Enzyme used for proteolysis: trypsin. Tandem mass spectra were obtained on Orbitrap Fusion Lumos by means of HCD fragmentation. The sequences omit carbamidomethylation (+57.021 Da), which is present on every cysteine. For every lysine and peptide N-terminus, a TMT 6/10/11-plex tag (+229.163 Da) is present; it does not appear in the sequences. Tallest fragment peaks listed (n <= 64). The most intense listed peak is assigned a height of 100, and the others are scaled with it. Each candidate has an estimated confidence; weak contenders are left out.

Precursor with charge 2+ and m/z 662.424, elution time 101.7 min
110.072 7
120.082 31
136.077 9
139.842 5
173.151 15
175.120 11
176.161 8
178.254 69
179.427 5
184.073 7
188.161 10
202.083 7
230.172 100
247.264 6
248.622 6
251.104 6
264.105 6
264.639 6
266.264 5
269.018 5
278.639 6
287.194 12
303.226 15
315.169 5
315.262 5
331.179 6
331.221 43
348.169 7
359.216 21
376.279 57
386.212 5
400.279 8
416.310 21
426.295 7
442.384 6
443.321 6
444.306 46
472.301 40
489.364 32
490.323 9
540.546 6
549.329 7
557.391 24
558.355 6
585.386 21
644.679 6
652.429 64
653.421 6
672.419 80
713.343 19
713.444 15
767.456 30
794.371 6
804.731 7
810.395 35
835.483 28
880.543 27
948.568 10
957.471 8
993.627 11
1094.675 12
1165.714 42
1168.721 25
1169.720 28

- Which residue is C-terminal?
  K = lysine.

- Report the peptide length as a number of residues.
  Residue count: 7.

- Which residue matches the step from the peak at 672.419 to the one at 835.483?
  The gap is 163.064, which matches tyrosine (Y), residue mass 163.063.

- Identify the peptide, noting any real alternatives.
    TIIDYLK: 99%

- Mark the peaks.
  tag ion 230.17
b4+ 672.42
y3+ 652.43
y1+ 376.28
b2+ 444.31
b1+ 331.22
y2+ 489.36
y4+ 767.46
b5+ 835.48
y5+ 880.54
b3+ 557.39
a2+ 416.31
a1+ 303.23
y6+ 993.63
b6+ 948.57
immonium Y 136.08
b2-H2O+ 426.30
precursor-H2O++ 653.42

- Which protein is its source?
  Vitamin B12 dependent methionine synthase activation region (Dhaf_3878, B8FSA6), residues 172 to 178.